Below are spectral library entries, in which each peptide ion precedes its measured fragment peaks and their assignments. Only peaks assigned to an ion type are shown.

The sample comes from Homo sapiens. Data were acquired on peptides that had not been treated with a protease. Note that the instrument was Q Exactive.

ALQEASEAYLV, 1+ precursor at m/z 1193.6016
84.045 41% imm(E-H2O)
86.096 81% imm(L/I)
101.071 82% imm(Q)
136.075 52% imm(Y)
157.133 29% a2
185.128 37% b2
270.107 51% int EAS-H2O
288.118 81% int EAS
311.134 28% int QEA-H2O
313.185 58% b3
329.144 100% int QEA
359.155 35% int ASEA
371.193 25% int LQE
442.229 69% b4
513.265 47% b5
711.329 29% b7-H2O
782.363 22% b8-H2O
800.372 29% b8
Chance of being right: 99%

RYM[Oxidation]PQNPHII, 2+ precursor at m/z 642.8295
110.071 82% imm(H)
112.087 7% imm(R-NH3)
136.075 15% imm(Y)
207.124 77% int PH-CO
226.118 8% int PQ
235.118 40% int PH
245.186 10% y2
251.150 6% int HI
292.177 10% a2
320.169 4% b2
340.160 10% int PQN
348.202 6% int PHI
382.244 6% y3
403.685 7% b6++
467.206 36% b3
479.297 6% y4
628.319 7% b5-CH4SO
692.317 12% b5
742.360 46% b6-CH4SO
806.360 100% b6
976.471 16% b8-CH4SO
1012.474 31% a8
1040.472 21% b8
Chance of being right: 99%